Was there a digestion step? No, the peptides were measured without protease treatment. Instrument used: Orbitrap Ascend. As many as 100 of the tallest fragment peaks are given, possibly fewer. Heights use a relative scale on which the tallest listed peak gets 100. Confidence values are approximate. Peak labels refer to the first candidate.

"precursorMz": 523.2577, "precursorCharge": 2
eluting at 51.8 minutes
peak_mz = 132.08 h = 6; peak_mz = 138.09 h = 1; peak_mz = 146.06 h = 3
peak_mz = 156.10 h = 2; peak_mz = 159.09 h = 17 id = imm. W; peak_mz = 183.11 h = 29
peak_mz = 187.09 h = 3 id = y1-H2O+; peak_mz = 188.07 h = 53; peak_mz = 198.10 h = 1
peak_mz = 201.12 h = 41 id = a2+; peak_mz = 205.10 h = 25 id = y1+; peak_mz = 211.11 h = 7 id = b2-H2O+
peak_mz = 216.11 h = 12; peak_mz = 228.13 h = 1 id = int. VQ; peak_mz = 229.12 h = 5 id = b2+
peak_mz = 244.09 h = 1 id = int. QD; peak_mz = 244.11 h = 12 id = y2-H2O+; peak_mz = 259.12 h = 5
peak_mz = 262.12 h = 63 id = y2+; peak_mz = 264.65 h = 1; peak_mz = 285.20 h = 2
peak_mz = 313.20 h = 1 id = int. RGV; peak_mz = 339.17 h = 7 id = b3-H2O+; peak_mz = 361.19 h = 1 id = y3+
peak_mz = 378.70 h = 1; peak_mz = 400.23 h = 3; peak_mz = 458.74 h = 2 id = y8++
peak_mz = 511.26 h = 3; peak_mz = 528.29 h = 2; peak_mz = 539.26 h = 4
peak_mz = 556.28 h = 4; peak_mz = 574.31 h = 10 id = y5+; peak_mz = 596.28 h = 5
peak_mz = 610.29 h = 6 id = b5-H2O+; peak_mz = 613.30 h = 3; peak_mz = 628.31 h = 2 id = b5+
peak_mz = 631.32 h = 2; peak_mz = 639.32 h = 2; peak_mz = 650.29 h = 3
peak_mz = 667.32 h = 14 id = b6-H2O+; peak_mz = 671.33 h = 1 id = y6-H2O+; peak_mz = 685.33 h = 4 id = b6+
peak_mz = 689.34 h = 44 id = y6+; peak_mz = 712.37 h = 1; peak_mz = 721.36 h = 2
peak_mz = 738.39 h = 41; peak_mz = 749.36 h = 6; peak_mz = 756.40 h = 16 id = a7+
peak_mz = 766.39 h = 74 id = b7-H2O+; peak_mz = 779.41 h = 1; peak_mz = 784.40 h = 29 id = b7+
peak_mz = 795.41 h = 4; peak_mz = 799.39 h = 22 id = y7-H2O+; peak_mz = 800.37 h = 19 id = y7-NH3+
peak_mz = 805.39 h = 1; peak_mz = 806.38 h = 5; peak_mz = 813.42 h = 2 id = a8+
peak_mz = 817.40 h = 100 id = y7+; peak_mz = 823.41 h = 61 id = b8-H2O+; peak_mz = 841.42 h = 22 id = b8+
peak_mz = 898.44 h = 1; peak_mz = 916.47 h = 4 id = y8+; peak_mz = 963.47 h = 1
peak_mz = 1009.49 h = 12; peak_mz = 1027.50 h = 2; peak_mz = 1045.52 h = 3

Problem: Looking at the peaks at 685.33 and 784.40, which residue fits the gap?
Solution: Here the gap is 99.07, a match for valine (V) with its residue mass of 99.07.

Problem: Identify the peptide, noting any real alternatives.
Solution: EVQDRGVGW, 99%